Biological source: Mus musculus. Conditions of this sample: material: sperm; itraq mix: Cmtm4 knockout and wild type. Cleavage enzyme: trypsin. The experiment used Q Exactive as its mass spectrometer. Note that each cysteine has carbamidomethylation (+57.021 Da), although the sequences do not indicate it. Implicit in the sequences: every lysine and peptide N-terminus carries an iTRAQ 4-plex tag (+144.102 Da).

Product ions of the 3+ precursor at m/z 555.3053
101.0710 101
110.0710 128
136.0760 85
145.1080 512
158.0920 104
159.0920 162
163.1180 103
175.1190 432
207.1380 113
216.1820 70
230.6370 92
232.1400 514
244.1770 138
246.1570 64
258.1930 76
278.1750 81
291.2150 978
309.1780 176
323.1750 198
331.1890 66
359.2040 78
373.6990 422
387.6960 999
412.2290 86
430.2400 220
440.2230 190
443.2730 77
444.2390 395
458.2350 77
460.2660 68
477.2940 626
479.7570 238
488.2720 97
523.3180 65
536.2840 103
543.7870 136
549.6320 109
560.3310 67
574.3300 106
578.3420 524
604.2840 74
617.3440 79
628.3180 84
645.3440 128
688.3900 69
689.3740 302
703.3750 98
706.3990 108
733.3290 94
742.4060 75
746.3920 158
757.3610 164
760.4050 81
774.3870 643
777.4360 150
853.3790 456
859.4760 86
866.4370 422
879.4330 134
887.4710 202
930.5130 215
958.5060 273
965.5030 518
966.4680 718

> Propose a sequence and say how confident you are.
#1 TRNEELAQTWK (prob. 99%)

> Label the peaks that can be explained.
101.0710 is imm. Q, 145.1080 is tag ion, 159.0920 is imm. W, 230.6370 is y2-17^2+, 246.1570 is b1, 291.2150 is y1, 323.1750 is b4^2+, 387.6960 is b5^2+, 444.2390 is b6^2+, 460.2660 is y2-17, 477.2940 is y2, 479.7570 is b7^2+, 543.7870 is b8^2+, 549.6320 is precursor-17^3+, 560.3310 is y3-18, 578.3420 is y3, 617.3440 is a4, 628.3180 is b4-17, 645.3440 is b4, 688.3900 is y4-18, 689.3740 is y4-17, 706.3990 is y4, 746.3920 is a5, 757.3610 is b5-17, 760.4050 is y5-17, 774.3870 is b5, 777.4360 is y5, 859.4760 is a6, 887.4710 is b6, 930.5130 is a7, 958.5060 is b7